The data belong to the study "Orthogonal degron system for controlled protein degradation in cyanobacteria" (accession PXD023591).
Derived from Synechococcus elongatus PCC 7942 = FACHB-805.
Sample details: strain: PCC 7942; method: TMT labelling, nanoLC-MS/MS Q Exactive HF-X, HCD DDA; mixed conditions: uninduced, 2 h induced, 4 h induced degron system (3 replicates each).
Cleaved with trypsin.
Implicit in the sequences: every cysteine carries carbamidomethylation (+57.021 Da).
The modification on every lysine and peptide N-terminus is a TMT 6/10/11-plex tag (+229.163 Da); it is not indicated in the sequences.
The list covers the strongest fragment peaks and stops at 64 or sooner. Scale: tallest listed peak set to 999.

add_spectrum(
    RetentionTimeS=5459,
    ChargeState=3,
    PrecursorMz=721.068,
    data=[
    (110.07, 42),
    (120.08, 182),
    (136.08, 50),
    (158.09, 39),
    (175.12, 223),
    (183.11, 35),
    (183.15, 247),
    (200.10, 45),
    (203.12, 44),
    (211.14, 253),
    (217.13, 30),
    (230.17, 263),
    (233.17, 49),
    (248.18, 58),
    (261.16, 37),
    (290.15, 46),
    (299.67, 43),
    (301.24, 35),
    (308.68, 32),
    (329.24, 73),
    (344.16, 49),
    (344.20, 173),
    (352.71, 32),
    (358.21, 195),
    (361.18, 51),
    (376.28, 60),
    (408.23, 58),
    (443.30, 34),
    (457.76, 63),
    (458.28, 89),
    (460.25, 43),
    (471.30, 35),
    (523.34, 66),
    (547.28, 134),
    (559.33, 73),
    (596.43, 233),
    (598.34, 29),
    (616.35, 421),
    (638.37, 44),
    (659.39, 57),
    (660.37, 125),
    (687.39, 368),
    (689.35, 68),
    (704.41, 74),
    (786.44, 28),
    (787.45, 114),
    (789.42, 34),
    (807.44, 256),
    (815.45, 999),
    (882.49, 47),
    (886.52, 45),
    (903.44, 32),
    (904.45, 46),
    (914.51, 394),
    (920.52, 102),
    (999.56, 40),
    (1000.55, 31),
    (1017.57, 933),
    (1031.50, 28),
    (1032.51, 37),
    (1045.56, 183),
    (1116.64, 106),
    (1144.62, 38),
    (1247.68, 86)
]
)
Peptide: VETGAQVMVPLFISVGER - 99%
PTMs: only the fixed ones
Calculated monoisotopic mass: 2160.1816 Da
Cleavages seen: 16 of 17
Protein: Elongation factor P (efp, Q54760)
Position in protein: 154-171
Taxon: Synechococcus elongatus
Observed mass: 2160.182 Da
Residues the ladder does not order: G16-E17
Marked peaks: immonium F at 120.08; y1-NH3 at 158.09; y1 at 175.12; internal-PL-CO at 183.15; internal-AQ at 200.10; internal-PL at 211.14; cleaved tag at 230.17; internal-LF-CO at 233.17; internal-LF at 261.16; a1 at 301.24; b1 at 329.24; y3-NH3 at 344.16; internal-PLF at 358.21; y3 at 361.18; b2 at 458.28; y4 at 460.25; internal-PLFI at 471.30; y5 at 547.28; b3 at 559.33; b4-H2O at 598.34; b4 at 616.35; a5 at 659.39; y6 at 660.37; b5 at 687.39; a6 at 787.45; y7-H2O at 789.42; y7 at 807.44; b6 at 815.45; a7 at 886.52; b7 at 914.51; y8 at 920.52; y9-H2O at 999.56; y9-NH3 at 1000.55; y9 at 1017.57; b8 at 1045.56; y10 at 1116.64; b9 at 1144.62; y11 at 1247.68